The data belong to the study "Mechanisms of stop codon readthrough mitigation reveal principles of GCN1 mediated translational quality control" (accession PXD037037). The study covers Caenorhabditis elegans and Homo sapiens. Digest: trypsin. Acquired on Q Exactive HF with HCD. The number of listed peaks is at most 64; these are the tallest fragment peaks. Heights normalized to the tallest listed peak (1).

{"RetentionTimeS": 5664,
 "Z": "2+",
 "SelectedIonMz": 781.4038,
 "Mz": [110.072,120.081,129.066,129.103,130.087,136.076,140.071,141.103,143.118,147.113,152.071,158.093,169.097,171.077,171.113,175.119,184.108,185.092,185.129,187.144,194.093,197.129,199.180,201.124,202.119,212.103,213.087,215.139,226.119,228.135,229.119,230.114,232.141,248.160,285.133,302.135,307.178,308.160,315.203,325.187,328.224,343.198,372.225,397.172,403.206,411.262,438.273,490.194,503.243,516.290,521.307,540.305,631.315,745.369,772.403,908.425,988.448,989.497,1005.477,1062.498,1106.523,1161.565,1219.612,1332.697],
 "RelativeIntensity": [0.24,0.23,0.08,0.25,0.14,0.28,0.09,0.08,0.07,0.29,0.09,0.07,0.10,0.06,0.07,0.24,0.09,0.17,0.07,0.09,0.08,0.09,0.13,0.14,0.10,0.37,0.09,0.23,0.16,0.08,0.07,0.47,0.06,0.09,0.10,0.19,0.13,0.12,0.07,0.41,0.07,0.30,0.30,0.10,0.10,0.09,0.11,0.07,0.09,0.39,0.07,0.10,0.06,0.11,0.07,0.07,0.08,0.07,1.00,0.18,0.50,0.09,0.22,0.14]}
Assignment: QTLITPYNDLGNGR
Estimated confidence: 99%
PTMs: none | Molecular formula: C67H108N20O23 | Monoisotopic mass: 1560.7896 Da | Share of listed intensity explained: 61% | Bond coverage: 10 of 13 | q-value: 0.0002 | Protein match: F-actin-capping protein subunit alpha (cap-1, P34685) | Location: 69-82 | Neutral mass: 1560.793 Da | Residues the ladder does not order: Q1-T2, Y7-N8, G11-N12
Matched peaks:
  136.076 Imm-Y
  143.118 internal-LG-CO
  158.093 y1-NH3+
  171.113 internal-LG
  175.119 y1+
  187.144 internal-TL-CO
  197.129 internal-TL-H2O
  201.124 internal-DL-CO
  202.119 a2+
  212.103 b2-H2O+
  213.087 b2-NH3+
  215.139 internal-TL
  229.119 internal-DL
  230.114 b2+
  232.141 y2+
  315.203 a3+
  325.187 b3-H2O+
  328.224 internal-TLI
  343.198 b3+
  403.206 y4+
  438.273 b4-H2O+
  490.194 internal-PYND
  503.243 y9++
  516.290 y5+
  540.305 b5-NH3+
  631.315 y6+
  772.403 p-H2O++
  908.425 y8+
  988.448 y9-NH3+
  1005.477 y9+
  1106.523 y10+
  1219.612 y11+
  1332.697 y12+